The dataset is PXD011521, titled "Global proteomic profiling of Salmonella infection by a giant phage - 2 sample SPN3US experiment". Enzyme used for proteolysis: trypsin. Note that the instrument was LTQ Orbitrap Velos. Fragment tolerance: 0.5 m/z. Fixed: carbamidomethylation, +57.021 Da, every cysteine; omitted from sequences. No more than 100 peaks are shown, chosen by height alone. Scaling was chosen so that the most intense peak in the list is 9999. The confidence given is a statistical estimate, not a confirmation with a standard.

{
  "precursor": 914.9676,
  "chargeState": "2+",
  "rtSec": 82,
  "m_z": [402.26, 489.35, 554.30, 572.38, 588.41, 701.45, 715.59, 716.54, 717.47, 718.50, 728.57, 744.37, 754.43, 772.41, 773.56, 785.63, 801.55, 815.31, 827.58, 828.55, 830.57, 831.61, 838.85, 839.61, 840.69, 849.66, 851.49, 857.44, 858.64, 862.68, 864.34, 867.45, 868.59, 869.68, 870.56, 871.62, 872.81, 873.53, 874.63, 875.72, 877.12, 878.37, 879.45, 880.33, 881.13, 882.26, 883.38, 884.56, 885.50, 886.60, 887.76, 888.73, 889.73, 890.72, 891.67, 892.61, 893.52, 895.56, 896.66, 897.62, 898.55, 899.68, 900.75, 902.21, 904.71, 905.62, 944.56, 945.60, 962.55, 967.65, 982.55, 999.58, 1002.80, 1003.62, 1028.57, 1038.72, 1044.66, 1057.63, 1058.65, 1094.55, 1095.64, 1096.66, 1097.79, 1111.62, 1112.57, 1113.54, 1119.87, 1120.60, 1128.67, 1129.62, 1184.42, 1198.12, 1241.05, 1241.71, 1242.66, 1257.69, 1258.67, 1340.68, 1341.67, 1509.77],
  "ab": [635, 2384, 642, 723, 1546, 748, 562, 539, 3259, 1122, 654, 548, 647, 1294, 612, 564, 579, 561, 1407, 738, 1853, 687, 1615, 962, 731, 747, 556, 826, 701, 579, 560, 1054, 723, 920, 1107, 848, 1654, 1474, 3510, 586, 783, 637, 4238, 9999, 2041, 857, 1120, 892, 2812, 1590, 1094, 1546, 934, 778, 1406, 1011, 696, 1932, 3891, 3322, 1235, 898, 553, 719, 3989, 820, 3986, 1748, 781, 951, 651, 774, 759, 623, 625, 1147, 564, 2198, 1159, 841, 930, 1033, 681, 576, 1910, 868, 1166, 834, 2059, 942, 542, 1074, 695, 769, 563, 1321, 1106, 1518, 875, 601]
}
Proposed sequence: EAEELEALNIEVSVAGR, 0.99
Formula: C77H129N21O30
Calculated mass: 1827.9214 Da
Error: -0.4 ppm
Share of listed intensity explained: 38%
Cleavages seen: 9 of 16
Neutral mass: 1827.921 Da
Order taken from the database: E1-L5, V14-R17
Fragment assignments: 402.26 [y4], 489.35 [y5], 554.30 [b5-H2O], 572.38 [b5], 588.41 [y6], 701.45 [b6], 717.47 [y7], 718.50 [y7 M+1], 744.37 [a7], 754.43 [b7-H2O], 772.41 [b7], 773.56 [b7 M+1], 830.57 [y8], 831.61 [y8 M+1], 857.44 [a8], 867.45 [b8-H2O], 868.59 [b8-H2O M+1], 885.50 [b8], 886.60 [b8 M+1], 944.56 [y9], 945.60 [y9 M+1], 982.55 [b9-NH3], 999.58 [b9], 1057.63 [y10], 1058.65 [y10 M+1], 1094.55 [b10-H2O], 1095.64 [b10-NH3], 1111.62 [y11-NH3], 1112.57 [b10], 1113.54 [b10 M+1], 1128.67 [y11], 1129.62 [y11 M+1], 1241.71 [b11], 1242.66 [b11 M+1], 1257.69 [y12], 1258.67 [y12 M+1], 1340.68 [b12], 1341.67 [b12 M+1], 1509.77 [b14-NH3]